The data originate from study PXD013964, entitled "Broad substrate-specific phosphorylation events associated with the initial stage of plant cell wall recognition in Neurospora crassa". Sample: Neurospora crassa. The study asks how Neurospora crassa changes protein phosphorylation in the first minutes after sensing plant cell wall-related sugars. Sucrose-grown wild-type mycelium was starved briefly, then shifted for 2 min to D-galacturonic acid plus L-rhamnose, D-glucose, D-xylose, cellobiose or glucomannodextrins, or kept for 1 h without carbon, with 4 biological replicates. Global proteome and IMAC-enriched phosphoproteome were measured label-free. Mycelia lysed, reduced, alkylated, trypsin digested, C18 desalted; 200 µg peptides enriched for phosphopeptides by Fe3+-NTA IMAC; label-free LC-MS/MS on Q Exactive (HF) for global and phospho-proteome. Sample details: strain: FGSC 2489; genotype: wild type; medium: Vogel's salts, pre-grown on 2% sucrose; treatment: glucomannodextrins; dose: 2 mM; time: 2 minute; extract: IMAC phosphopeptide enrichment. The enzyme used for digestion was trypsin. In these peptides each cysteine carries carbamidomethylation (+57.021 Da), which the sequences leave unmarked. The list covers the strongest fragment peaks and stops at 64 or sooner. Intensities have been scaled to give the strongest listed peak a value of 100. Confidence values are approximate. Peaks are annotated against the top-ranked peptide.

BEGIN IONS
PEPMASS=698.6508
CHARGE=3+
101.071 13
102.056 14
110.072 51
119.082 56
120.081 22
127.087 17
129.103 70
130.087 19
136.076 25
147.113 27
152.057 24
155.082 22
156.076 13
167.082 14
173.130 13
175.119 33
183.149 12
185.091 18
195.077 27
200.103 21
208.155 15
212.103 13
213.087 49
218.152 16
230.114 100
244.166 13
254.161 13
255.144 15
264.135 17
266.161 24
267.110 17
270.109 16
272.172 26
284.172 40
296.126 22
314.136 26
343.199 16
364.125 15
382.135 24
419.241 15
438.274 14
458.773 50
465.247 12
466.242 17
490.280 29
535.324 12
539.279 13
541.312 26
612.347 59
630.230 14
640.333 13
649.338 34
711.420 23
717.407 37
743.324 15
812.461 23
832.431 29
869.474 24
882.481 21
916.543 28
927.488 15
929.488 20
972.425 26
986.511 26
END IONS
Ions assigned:
147.113	y1 +K
284.172	y2 +H
541.312	y5 +SGL
612.347	y6 +A
711.420	y7 +V
812.461	y8 +T
927.488	y9 +D
230.114	b2 +TQ
343.199	b3 +I
129.103	y1-H2O
130.087	y1-NH3
266.161	y2-H2O
212.103	b2-H2O
213.087	b2-NH3
972.425	b9-H3PO4
296.126	int(PDT-H2O)
314.136	int(PDT)
101.071	immonium Q
110.072	immonium H
Peptide: TQIKDSDS[Phospho]DPDTVASGLHK
Probability: 60%
Could also be: TQIKDS[Phospho]DSDPDTVASGLHK (confidence 40%)
Too few site-determining ions to place the modification firmly.
Source protein: Acetyl-coenzyme A transporter 1 (NCU09101, Q7SFP9)
Taxon: Neurospora crassa